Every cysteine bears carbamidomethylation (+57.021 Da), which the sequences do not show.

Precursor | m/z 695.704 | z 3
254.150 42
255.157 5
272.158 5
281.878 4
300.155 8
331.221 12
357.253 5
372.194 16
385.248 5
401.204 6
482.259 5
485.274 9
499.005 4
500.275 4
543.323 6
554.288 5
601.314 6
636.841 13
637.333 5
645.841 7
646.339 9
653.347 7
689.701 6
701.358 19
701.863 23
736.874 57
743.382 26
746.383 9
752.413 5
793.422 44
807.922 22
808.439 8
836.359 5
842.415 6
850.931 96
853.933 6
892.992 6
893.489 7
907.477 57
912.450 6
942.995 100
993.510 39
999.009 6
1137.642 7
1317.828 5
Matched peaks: 331.221 y2+ | 601.314 y11++ | 636.841 y12++ | 701.358 y13++ | 736.874 y14++ | 793.422 y15++ | 850.931 y16++ | 907.477 y17++ | 942.995 y18++ | 993.510 y19++ | 272.158 b3+ | 385.248 b4+ | 500.275 b5+ | 842.415 y16-NH3++ | 254.150 b3-H2O+ | 482.259 b5-H2O+ | 357.253 a4+ | 689.701 prec-H2O+++ | 300.155 int(ALD) | 401.204 int(TALD) | 701.863 y13++ iso1
Top hit: VTALDIAEAVAAEGQSIDRR (secure, 99%)
PTMs: none; Monoisotopic mass: 2084.0862 Da; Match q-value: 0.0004; Source protein: Large ribosomal subunit protein bL9 (rplI, Q1D289); Protein positions: 93-112; Organism: Myxococcus xanthus; Observed mass: 2084.090 Da

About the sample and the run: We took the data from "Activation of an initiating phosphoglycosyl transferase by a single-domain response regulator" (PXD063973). The sample under study is from Myxococcus xanthus DK 1622. The sample: strain: DK1622 background; material: cells. Digest: trypsin. Fragmentation: HCD; instrument: Orbitrap Exploris 480.